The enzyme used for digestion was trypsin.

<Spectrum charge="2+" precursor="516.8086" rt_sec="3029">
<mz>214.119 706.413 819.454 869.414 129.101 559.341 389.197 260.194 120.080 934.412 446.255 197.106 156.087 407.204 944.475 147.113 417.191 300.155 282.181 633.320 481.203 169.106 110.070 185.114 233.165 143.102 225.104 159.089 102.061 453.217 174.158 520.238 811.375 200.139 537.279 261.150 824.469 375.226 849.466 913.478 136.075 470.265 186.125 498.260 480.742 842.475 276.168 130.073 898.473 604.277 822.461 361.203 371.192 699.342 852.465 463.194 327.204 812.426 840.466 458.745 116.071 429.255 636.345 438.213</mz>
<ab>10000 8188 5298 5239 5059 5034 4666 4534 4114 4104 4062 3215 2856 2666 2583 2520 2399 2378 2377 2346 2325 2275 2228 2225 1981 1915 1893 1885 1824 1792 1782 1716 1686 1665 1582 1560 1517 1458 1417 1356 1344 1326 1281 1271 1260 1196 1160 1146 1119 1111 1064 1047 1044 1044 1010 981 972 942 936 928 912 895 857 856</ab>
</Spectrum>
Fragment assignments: 120.080 -> immonium F | 129.101 -> y1-H2O | 147.113 -> y1 | 186.125 -> a2 | 214.119 -> b2 | 260.194 -> y2 | 300.155 -> int(LAD) | 327.204 -> b3 | 375.226 -> y3 | 446.255 -> y4 | 559.341 -> y5 | 706.413 -> y6
Peptide: VNIFLADIK 99%
Calculated mass: 1031.6015 Da | Precursor mass error: +1.1 ppm | Bond coverage: 7 of 8 | Precursor neutral mass: 1031.603 Da | Residues whose order the peaks leave open: V1-N2